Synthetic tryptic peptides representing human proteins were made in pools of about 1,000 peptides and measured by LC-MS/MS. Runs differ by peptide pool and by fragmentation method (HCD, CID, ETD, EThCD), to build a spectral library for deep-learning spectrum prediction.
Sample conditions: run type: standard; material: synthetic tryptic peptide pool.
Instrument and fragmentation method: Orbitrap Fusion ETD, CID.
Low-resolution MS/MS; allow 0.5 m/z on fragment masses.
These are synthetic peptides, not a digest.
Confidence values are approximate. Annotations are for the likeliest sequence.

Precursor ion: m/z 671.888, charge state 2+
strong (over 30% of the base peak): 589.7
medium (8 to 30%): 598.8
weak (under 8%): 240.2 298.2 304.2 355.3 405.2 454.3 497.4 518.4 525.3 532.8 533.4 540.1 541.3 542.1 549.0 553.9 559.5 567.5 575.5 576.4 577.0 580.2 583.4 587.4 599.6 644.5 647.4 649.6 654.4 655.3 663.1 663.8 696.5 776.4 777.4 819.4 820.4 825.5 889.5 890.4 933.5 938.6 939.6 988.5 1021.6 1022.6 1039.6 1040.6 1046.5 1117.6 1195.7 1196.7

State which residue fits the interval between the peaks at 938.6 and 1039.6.
Gap of 101.0 observed, consistent with residue mass 101.0 for threonine (T).

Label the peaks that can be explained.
[(598.8, "b11 2+"), (663.1, "precursor-H2O 2+"), (938.6, "b9"), (1021.6, "b10-H2O"), (1195.7, "b11"), (889.5, "y7"), (405.2, "y3"), (776.4, "y6"), (304.2, "y2"), (1039.6, "b10"), (939.6, "b9 isotope"), (454.3, "b5"), (1040.6, "b10 isotope"), (567.5, "b6"), (825.5, "b8"), (647.4, "y5"), (890.4, "y7 isotope"), (696.5, "b7"), (777.4, "y6 isotope")]

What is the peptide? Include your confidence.
IAVAVLEEITRE
Confidence: very strong, 99%
Alternatives: nothing close

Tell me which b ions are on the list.
b5, b6, b7, b8, b9, b10 and b11.

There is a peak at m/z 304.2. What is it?
The identity of the m/z 304.2 peak is y2: the last 2 residues (RE), charge 1+.

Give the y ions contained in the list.
y2, y3, y5, y6 and y7.